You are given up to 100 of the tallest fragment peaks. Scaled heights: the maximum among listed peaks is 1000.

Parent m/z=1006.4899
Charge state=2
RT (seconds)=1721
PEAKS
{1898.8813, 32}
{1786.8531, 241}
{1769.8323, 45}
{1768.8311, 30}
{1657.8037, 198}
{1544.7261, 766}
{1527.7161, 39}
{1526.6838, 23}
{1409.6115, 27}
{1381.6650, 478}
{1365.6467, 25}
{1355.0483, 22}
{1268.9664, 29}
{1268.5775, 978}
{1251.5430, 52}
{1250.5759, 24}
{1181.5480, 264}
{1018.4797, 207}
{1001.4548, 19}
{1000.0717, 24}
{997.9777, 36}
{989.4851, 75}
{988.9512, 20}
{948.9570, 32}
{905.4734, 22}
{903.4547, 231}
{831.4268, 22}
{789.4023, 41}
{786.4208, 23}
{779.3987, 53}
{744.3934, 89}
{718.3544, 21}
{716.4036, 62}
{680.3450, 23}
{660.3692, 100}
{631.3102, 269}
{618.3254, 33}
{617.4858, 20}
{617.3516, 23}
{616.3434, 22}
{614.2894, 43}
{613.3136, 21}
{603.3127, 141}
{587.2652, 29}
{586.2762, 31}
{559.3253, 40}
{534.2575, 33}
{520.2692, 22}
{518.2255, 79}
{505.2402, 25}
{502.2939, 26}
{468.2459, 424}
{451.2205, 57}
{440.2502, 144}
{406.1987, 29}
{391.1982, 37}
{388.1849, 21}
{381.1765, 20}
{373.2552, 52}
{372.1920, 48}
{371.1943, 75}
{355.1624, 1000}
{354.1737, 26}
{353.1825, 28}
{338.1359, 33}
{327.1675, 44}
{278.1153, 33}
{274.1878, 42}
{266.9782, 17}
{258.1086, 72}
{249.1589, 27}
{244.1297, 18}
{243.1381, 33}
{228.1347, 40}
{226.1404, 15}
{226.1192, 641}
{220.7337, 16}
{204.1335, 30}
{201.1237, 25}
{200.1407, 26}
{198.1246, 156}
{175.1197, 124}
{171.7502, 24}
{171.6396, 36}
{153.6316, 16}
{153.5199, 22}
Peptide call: PQEIYISYDNETGEVVR [high]
Elemental formula: C88H134N22O32
Theoretical neutral mass: 2010.9535 Da
Precursor error: +5.9 ppm
Matched intensity: 85%
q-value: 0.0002
Observed mass: 2010.965 Da
Peak identities: y1 = 175.1197 | y2 = 274.1878 | y3 = 373.2552 | y4 = 502.2939 | y5 = 559.3253 | y6 = 660.3692 | y8 = 903.4547 | y9 = 1018.4797 | y10 = 1181.5480 | y11 = 1268.5775 | y12 = 1381.6650 | y13 = 1544.7261 | y14 = 1657.8037 | y15 = 1786.8531 | b2 = 226.1192 | b3 = 355.1624 | b4 = 468.2459 | b5 = 631.3102 | b6 = 744.3934 | b7 = 831.4268 | y9-NH3 = 1001.4548 | y11-H2O = 1250.5759 | y11-NH3 = 1251.5430 | y15-H2O = 1768.8311 | y15-NH3 = 1769.8323 | y16-H2O²⁺ = 948.9570 | b3-NH3 = 338.1359 | b4-NH3 = 451.2205 | b5-NH3 = 614.2894 | a2 = 198.1246 | a3 = 327.1675 | a4 = 440.2502 | a5 = 603.3127 | a6 = 716.4036 | parent-NH3²⁺ = 997.9777 | int. IS = 201.1237 | int. QE = 258.1086 | int. QEI-H2O = 353.1825 | int. QEI = 371.1943 | int. EIY-H2O = 388.1849 | int. EIY = 406.1987 | int. QEIY = 534.2575

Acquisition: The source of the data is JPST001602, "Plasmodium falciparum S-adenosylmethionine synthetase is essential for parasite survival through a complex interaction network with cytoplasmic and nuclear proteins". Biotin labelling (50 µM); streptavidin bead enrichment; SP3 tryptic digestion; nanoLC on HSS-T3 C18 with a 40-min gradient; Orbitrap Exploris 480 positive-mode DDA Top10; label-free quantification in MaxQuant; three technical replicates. Sample details: organism: Plasmodium falciparum; strain: NF54; extract: streptavidin pull-down of biotinylated proteins; method: nanoLC-MS/MS Orbitrap Exploris 480 DDA positive mode. The sample was digested using trypsin. Fragmentation used: HCD.